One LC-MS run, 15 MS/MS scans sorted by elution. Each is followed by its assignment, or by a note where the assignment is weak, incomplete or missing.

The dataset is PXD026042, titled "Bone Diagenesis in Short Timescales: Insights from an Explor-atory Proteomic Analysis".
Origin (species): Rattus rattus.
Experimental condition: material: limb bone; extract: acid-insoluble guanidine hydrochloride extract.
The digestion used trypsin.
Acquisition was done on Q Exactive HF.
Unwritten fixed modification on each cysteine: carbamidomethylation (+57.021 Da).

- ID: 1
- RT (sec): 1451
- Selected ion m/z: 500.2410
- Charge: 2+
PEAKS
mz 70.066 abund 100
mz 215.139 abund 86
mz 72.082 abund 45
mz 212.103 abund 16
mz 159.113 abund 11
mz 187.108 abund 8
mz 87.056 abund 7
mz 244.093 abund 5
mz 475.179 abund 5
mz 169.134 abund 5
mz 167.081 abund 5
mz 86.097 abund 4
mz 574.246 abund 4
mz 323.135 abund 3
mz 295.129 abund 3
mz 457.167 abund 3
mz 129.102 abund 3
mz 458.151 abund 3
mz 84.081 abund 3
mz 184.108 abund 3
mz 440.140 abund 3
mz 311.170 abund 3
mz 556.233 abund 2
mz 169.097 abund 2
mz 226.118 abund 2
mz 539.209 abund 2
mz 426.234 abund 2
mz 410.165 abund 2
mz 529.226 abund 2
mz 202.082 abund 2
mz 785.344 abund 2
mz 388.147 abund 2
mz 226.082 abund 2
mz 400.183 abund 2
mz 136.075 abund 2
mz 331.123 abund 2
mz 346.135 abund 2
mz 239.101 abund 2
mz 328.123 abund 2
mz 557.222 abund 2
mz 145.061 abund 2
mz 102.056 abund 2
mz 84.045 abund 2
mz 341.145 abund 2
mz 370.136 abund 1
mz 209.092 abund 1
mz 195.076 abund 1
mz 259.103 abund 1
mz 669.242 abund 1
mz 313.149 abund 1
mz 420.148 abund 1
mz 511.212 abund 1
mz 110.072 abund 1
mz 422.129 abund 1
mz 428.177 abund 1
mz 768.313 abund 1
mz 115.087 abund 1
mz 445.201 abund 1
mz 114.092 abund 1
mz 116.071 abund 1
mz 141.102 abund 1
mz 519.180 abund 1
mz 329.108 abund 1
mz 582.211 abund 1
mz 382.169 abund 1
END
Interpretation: VSGSNEPNPV - tentative
Ion assignments: y2 = 215.139, y4 = 426.234, b2 = 187.108, b5 = 445.201, b6 = 574.246, b8 = 785.344, y3-H2O = 311.170, b2-H2O = 169.097, b3-H2O = 226.118, b4-H2O = 313.149, b5-NH3 = 428.177, b6-H2O = 556.233, b6-NH3 = 557.222, b8-NH3 = 768.313, a2 = 159.113, internal SG = 145.061, internal PN-CO = 184.108, internal SN = 202.082, internal PN = 212.103, internal NE-H2O = 226.082, internal NE = 244.093, internal GSN = 259.103, internal NEP-H2O = 323.135, internal SNE = 331.123, internal NEP = 341.145, internal SGSN = 346.135, internal GSNE = 388.147, P immonium = 70.066, V immonium = 72.082, E-H2O immonium = 84.045, N immonium = 87.056, E immonium = 102.056

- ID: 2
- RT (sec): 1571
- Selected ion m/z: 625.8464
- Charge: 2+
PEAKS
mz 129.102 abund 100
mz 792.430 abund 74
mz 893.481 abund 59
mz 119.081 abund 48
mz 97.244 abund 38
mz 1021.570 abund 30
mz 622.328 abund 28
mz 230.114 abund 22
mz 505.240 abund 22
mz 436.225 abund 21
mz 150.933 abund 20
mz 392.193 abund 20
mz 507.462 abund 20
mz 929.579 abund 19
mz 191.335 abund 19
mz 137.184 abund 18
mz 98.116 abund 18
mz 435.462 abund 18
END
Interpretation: TQKTGIVSGFGR - good
Ion assignments: y4 = 436.225, y6 = 622.328, y8 = 792.430, y9 = 893.481, y10 = 1021.570, b2 = 230.114, y5-H2O = 505.240

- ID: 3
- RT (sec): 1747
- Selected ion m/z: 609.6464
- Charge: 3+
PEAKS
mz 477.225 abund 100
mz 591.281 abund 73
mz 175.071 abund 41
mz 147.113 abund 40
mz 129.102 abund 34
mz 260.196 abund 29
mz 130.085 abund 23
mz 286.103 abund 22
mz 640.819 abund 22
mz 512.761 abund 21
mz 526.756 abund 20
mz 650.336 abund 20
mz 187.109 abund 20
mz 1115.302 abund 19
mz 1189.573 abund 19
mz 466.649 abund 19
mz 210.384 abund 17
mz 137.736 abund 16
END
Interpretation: DSTLRQHDVEVDATLK - good
Ion assignments: y1 = 147.113, y2 = 260.196, b8^2+ = 477.225, b9^2+ = 526.756, b10^2+ = 591.281, b11^2+ = 640.819, y1-H2O = 129.102, y1-NH3 = 130.085, b3-H2O = 286.103, a2 = 175.071

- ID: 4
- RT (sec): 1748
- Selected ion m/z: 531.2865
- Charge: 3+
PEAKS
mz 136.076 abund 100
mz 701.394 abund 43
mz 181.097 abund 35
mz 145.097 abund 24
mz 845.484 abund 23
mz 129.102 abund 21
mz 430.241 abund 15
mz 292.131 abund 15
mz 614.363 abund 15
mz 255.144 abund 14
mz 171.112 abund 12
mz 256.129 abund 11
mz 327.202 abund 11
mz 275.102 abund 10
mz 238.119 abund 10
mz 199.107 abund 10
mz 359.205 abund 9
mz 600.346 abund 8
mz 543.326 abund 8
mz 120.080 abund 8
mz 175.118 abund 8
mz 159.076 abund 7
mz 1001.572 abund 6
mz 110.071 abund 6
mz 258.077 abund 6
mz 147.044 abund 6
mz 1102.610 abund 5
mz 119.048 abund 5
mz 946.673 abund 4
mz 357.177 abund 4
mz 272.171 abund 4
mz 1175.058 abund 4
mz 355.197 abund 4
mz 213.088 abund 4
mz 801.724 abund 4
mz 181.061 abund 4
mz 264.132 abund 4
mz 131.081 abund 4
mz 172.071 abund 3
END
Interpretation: no reliable match

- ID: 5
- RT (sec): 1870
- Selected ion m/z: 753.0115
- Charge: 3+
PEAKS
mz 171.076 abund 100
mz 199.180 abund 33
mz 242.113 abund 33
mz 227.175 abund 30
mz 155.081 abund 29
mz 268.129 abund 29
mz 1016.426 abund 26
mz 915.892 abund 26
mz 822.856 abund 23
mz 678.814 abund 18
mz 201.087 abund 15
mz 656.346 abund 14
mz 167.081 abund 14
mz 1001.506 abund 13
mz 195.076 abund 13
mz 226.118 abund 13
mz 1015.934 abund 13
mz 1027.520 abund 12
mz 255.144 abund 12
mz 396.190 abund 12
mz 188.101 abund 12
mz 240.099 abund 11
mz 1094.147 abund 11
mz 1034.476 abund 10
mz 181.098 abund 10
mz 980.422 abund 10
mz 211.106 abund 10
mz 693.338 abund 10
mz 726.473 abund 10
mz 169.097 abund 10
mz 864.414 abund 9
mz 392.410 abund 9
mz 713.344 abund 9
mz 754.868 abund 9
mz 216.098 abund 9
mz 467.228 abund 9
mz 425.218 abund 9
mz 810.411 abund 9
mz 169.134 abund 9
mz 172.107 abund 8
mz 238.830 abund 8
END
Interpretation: LLAEGEGCAPCR[+14.0157]PEECAAPR - speculative; alternatively LLAEGEGCAPCRPEE[+14.0157]CAAPR - speculative; alternatively LLAEGEGCAPCRPE[+14.0157]ECAAPR - speculative
Ion assignments for the first candidate: y3^2+ = 172.107, y11^2+ = 678.814, y14^2+ = 822.856, y16^2+ = 915.892, y17^2+ = 980.422, y18^2+ = 1015.934, b2 = 227.175, b13^2+ = 713.344, y2-NH3 = 255.144, a2 = 199.180

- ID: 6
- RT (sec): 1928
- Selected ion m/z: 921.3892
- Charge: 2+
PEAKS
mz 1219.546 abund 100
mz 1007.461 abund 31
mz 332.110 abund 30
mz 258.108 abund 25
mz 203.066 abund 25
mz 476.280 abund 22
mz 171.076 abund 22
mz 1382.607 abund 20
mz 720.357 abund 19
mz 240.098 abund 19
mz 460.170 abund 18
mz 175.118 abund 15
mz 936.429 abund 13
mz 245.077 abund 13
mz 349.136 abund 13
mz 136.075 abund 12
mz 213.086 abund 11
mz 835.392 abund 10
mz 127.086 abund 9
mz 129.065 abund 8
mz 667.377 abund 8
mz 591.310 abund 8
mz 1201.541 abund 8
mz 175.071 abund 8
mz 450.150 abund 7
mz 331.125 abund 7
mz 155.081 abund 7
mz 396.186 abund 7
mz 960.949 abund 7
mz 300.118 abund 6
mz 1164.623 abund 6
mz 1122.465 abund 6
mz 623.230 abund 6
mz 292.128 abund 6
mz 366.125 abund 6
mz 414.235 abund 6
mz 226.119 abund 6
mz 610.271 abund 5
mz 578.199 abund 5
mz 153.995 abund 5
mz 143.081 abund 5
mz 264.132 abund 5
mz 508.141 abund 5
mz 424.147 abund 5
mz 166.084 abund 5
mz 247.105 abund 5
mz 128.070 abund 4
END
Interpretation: SDEQYPDATDEDLTSR - firm
Ion assignments: y1 = 175.118, y4 = 476.280, y5 = 591.310, y6 = 720.357, y7 = 835.392, y8 = 936.429, y9 = 1007.461, y11 = 1219.546, y11^2+ = 610.271, y12 = 1382.607, b2 = 203.066, b3 = 332.110, b4 = 460.170, b5 = 623.230, y11-H2O = 1201.541, a2 = 175.071, internal PD = 213.086, internal EQ-H2O = 240.098, internal DE = 245.077, internal EQ = 258.108, internal QY-CO = 264.132, internal QY = 292.128, Y immonium = 136.075

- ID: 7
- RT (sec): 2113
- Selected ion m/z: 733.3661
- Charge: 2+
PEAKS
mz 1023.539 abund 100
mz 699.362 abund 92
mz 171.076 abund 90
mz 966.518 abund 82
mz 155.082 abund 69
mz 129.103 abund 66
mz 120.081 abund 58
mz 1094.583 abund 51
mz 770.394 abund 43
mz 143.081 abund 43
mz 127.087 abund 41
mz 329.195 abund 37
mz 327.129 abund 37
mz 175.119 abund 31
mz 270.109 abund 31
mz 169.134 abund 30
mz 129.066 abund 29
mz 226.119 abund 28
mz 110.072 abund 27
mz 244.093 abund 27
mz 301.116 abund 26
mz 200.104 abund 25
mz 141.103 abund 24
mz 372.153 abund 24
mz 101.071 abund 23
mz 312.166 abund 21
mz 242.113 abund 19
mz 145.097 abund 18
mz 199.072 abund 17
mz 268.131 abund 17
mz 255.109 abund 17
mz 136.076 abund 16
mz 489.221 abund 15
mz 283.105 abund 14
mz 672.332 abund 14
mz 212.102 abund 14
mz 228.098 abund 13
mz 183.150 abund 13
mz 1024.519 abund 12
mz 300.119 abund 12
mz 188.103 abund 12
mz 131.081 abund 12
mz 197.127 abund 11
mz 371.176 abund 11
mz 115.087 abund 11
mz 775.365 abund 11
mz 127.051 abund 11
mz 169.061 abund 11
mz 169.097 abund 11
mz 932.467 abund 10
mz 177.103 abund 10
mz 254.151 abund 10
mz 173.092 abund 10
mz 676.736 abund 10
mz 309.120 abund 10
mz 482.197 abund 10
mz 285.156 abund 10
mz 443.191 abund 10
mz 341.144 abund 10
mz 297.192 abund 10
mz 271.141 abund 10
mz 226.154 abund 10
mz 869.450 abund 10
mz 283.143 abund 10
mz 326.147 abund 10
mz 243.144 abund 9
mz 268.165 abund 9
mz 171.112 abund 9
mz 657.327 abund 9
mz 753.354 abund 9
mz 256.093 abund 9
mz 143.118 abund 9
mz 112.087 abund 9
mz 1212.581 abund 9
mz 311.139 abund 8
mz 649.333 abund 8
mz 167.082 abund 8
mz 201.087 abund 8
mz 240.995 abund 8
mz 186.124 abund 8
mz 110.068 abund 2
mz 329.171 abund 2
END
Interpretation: GDAGAAGPVAPLCPGR - firm
Ion assignments: y1 = 175.119, y3 = 329.195, y4 = 489.221, y6 = 699.362, y7 = 770.394, y8 = 869.450, y9 = 966.518, y10 = 1023.539, y11 = 1094.583, b3 = 244.093, b4 = 301.116, b5 = 372.153, b6 = 443.191, y3-NH3 = 312.166, b4-H2O = 283.105, b7-H2O = 482.197, internal AGA = 200.104, internal AGP = 226.119, internal GPV = 254.151, internal PVA = 268.165, internal AGAA = 271.141, internal PLC = 371.176, R-NH3 immonium = 112.087

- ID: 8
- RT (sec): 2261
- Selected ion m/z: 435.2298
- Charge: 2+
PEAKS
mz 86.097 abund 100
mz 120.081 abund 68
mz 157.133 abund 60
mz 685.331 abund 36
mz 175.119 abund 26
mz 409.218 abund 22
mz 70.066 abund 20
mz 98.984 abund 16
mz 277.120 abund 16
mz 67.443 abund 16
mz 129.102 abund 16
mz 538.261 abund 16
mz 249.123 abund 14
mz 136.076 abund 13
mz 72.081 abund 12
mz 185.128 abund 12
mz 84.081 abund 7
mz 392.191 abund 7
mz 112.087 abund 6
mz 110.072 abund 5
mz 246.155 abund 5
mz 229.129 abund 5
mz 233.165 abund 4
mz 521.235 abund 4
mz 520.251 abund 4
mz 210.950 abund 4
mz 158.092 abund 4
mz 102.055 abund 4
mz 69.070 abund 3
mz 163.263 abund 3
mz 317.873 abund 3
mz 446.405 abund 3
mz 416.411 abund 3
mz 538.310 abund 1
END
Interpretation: ALFEYAR - firm
Ion assignments: y1 = 175.119, y2 = 246.155, y3 = 409.218, y4 = 538.261, y5 = 685.331, b2 = 185.128, y1-NH3 = 158.092, y2-NH3 = 229.129, y3-NH3 = 392.191, y4-H2O = 520.251, y4-NH3 = 521.235, a2 = 157.133, internal FE-CO = 249.123, internal FE = 277.120, L/I immonium = 86.097, E immonium = 102.055, R-NH3 immonium = 112.087, F immonium = 120.081, Y immonium = 136.076

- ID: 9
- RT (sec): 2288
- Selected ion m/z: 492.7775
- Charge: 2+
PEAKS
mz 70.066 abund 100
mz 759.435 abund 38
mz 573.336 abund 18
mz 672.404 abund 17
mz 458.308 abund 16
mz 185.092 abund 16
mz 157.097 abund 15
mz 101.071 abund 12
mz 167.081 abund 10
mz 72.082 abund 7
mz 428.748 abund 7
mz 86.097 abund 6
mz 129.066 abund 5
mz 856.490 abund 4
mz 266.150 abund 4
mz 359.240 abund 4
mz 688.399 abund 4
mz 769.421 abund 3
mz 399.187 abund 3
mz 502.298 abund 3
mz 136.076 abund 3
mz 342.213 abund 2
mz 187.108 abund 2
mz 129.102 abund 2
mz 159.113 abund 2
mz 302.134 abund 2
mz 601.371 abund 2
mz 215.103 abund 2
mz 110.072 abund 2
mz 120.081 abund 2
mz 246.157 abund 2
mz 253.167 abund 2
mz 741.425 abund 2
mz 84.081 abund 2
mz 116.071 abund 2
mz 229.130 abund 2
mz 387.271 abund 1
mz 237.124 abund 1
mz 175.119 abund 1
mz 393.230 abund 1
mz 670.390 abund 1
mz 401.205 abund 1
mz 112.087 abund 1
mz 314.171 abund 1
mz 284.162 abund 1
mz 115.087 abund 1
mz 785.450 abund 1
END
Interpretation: GAPSVDVLRA - firm
Ion assignments: y2 = 246.157, y3 = 359.240, y4 = 458.308, y5 = 573.336, y6 = 672.404, y7 = 759.435, y8 = 856.490, y8^2+ = 428.748, b2 = 129.066, y2-NH3 = 229.130, y3-NH3 = 342.213, y7-H2O = 741.425, a2 = 101.071, internal PS-CO = 157.097, internal SV-CO = 159.113, internal PS-H2O = 167.081, internal PS = 185.092, internal SV = 187.108, internal VD = 215.103, internal PSV-H2O = 266.150, internal PSV = 284.162, internal SVD = 302.134, internal VDV = 314.171, internal PSVD = 399.187, internal SVDV = 401.205, P immonium = 70.066, V immonium = 72.082, L/I immonium = 86.097, R-NH3 immonium = 112.087

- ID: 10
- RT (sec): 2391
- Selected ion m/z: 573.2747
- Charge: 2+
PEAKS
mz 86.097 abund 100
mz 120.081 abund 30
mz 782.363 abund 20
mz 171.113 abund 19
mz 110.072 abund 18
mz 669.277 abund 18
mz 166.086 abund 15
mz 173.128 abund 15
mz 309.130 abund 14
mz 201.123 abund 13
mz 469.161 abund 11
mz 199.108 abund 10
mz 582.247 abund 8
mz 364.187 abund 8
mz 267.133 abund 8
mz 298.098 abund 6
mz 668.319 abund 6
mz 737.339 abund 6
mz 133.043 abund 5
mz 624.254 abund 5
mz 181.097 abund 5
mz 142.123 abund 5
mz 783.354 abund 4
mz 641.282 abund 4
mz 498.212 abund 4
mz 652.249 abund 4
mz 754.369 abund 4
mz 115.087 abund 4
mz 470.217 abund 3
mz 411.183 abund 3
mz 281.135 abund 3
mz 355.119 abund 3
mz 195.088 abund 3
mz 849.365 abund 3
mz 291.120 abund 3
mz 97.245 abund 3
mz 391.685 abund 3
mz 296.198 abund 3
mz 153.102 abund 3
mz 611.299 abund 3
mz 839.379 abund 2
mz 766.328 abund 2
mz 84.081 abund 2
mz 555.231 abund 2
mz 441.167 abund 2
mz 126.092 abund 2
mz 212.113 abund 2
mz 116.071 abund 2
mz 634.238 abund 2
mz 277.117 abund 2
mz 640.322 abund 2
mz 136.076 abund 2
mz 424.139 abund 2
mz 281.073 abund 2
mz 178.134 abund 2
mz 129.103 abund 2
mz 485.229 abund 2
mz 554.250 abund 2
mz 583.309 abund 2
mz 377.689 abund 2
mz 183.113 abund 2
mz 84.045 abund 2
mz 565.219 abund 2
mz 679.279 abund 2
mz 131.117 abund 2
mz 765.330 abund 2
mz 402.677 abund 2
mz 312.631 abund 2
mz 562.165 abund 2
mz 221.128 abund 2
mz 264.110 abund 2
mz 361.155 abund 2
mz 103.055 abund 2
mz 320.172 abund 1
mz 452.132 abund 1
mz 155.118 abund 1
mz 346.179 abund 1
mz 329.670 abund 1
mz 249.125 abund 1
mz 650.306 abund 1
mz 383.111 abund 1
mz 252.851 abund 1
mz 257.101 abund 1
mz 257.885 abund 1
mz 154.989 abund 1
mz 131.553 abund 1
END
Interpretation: ISLCHGNPTF - firm
Ion assignments: y1 = 166.086, y2 = 267.133, y3 = 364.187, b2 = 201.123, b5 = 611.299, b6 = 668.319, b7 = 782.363, b7^2+ = 391.685, y2-H2O = 249.125, y3-H2O = 346.179, b2-H2O = 183.113, b3-H2O = 296.198, b6-H2O = 650.306, b7-NH3 = 765.330, a2 = 173.128, a6 = 640.322, a7 = 754.369, internal PT-CO = 171.113, internal PT-H2O = 181.097, internal HG = 195.088, internal PT = 199.108, internal CH = 298.098, internal HGN = 309.130, internal CHG = 355.119, internal SLC = 361.155, internal LCH = 411.183, internal CHGN = 469.161, internal SLCH = 498.212, L/I immonium = 86.097, H immonium = 110.072, F immonium = 120.081, C(cam) immonium = 133.043

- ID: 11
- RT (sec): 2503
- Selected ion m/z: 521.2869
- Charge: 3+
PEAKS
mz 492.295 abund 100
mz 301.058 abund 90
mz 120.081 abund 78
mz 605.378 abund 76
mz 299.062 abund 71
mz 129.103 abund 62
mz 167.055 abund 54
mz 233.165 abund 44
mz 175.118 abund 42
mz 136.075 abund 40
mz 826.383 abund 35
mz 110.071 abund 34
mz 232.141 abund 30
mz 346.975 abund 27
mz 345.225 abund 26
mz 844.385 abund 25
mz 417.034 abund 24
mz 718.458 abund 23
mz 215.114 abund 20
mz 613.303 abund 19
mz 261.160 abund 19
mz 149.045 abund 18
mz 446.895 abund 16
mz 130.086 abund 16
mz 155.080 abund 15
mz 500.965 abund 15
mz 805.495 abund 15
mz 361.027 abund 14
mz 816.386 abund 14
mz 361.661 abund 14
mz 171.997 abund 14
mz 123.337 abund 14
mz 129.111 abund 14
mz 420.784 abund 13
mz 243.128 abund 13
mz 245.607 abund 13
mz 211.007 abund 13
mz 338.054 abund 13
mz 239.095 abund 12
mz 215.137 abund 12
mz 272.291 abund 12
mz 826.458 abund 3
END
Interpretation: VRDNQSGSLLFIGR - firm
Ion assignments: y1 = 175.118, y2 = 232.141, y3 = 345.225, y4 = 492.295, y5 = 605.378, y6 = 718.458, y7 = 805.495, b4^2+ = 243.128, b5 = 613.303, b8 = 844.385, y2-NH3 = 215.114, b2-NH3^2+ = 120.081, b8-H2O = 826.383, internal LF-CO = 233.165, internal LF = 261.160

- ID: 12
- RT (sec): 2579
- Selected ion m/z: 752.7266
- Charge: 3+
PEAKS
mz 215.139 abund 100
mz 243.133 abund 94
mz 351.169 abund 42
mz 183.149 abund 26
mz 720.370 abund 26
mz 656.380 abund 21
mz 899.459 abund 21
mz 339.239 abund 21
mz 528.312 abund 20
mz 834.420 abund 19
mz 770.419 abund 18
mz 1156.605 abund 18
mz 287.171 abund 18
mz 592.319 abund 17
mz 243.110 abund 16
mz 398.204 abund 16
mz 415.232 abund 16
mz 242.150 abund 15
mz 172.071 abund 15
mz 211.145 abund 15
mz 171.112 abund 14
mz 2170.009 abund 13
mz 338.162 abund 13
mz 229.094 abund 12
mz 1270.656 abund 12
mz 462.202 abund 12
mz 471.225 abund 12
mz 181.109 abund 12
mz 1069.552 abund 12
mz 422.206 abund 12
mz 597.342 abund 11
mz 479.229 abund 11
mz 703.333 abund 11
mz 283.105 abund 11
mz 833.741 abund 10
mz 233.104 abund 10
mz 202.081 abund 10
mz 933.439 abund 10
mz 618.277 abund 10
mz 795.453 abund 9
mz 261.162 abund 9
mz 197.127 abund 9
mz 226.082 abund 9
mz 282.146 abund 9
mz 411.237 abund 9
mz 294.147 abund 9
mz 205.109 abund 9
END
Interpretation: IELGGNPLKNSGIENGALQGM[+15.9949]K - good
Ion assignments: y2 = 294.147, y3 = 351.169, y4 = 479.229, y5 = 592.319, y7 = 720.370, y8 = 834.420, b2 = 243.133, y3-CH4SO = 287.171, y4-CH4SO = 415.232, y4-NH3 = 462.202, y5-CH4SO = 528.312, y7-NH3 = 703.333, y8-CH4SO = 770.419, y9-CH4SO = 899.459, a2 = 215.139, internal LG = 171.112, internal GN = 172.071, internal PL-CO = 183.149, internal NS = 202.081, internal PL = 211.145, internal GGN = 229.094, internal LQ = 242.150, internal NGA = 243.110, internal PLK = 339.239

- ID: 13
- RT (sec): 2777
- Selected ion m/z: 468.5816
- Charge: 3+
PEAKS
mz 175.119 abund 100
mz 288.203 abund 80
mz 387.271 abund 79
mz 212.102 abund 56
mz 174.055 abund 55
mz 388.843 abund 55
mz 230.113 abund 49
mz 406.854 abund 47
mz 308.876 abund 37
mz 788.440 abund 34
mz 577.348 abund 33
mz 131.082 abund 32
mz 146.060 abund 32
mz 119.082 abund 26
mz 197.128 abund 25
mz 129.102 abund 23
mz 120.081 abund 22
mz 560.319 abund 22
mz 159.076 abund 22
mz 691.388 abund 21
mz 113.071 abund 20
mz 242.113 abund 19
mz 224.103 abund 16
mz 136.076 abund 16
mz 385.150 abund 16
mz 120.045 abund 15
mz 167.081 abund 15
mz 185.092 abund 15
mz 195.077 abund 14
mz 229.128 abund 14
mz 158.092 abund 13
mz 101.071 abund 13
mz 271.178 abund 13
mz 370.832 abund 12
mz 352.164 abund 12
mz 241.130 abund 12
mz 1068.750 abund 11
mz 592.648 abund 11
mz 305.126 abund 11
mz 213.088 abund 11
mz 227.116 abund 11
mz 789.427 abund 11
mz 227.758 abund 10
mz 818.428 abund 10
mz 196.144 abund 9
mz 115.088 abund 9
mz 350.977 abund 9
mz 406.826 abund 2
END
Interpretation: GTTQIDPNW[+3.9949]VIR - good
Ion assignments: y1 = 175.119, y2 = 288.203, y3 = 387.271, y4 = 577.348, y5 = 691.388, y6 = 788.440, b2 = 159.076, y1-NH3 = 158.092, y2-NH3 = 271.178, y4-NH3 = 560.319, b3-H2O = 242.113, a2 = 131.082, Q immonium = 101.071

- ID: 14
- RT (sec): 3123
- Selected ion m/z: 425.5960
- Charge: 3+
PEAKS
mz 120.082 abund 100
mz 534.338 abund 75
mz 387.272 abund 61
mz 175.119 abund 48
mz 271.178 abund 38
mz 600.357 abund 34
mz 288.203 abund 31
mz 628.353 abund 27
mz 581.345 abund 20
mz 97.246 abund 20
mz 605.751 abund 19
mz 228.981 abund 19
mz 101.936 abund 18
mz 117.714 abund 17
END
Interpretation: LNRPFIFVLR - firm
Ion assignments: y1 = 175.119, y2 = 288.203, y3 = 387.272, y4 = 534.338, y9^2+ = 581.345, b5 = 628.353, y2-NH3 = 271.178, a5 = 600.357, F immonium = 120.082

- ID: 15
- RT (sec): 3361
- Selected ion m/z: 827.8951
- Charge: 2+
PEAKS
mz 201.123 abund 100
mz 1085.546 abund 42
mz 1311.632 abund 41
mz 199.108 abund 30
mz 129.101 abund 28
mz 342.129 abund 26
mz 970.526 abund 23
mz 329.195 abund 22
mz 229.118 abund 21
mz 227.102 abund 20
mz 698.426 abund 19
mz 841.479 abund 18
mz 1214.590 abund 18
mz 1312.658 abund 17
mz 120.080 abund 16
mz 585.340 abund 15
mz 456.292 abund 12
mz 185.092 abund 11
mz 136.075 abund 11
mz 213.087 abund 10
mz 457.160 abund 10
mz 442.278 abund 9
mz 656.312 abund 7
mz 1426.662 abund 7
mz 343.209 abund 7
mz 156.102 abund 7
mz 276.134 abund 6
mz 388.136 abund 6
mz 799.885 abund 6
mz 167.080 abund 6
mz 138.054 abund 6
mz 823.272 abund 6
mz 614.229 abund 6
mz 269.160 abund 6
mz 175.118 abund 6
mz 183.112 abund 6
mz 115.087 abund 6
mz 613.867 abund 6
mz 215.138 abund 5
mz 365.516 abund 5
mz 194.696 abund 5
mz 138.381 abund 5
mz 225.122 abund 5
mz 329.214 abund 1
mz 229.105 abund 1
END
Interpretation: DIDPEDEE[+14.0157]LE[+14.0157]LGPR - good
Ion assignments: y1 = 175.118, y3 = 329.195, y4 = 442.278, y5 = 585.340, y6 = 698.426, y7 = 841.479, y8 = 970.526, y9 = 1085.546, y10 = 1214.590, y11 = 1311.632, y12 = 1426.662, b2 = 229.118, a2 = 201.123, internal DP-CO = 185.092, internal PE-CO = 199.108, internal DP = 213.087, internal PE = 227.102, internal DPE = 342.129, internal DEE[+14.0157] = 388.136, internal DPED = 457.160, internal PEDEE[+14.0157] = 614.229